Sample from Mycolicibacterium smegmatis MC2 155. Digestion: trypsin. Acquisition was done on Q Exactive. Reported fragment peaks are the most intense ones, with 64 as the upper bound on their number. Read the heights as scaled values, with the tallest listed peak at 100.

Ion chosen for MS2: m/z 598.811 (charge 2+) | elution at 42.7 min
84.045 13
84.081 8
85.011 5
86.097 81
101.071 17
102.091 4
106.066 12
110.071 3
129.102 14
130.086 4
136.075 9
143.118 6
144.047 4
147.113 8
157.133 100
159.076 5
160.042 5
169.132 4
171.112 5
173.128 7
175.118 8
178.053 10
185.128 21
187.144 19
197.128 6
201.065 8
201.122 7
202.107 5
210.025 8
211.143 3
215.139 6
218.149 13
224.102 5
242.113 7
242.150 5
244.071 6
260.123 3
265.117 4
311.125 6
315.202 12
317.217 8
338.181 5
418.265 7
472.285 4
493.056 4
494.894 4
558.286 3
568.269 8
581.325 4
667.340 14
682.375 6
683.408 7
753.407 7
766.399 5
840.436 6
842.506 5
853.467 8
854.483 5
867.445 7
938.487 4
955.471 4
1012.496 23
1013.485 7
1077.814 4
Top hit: ALGDSATYTVAK (confidence 99%)
Formula: C52H85N13O19; Calculated mass: 1195.6085 Da; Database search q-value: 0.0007; Residues whose order the peaks leave open: A1-L2
Assignments: 147.11 (y1), 218.15 (y2), 317.22 (y3), 418.27 (y4), 581.33 (y5), 682.38 (y6), 753.41 (y7), 840.44 (y8), 955.47 (y9), 1012.50 (y10), 185.13 (b2), 242.15 (b3), 129.10 (y1-H2O), 130.09 (y1-NH3), 201.12 (y2-NH3), 157.13 (a2), 143.12 (LG-CO internal), 171.11 (LG internal), 265.12 (TY internal), 84.08 (imm(K-NH3)), 86.10 (imm(L/I)), 136.08 (imm(Y))
Apparently also in the isolation window: ASTATVVTEYR, charge 2, m/z 599.31; its peaks: 159.08 (b2), 175.12 (y1), 260.12 (b3), 338.18 (y2), 568.27 (y4), 667.34 (y5), 938.49 (y8)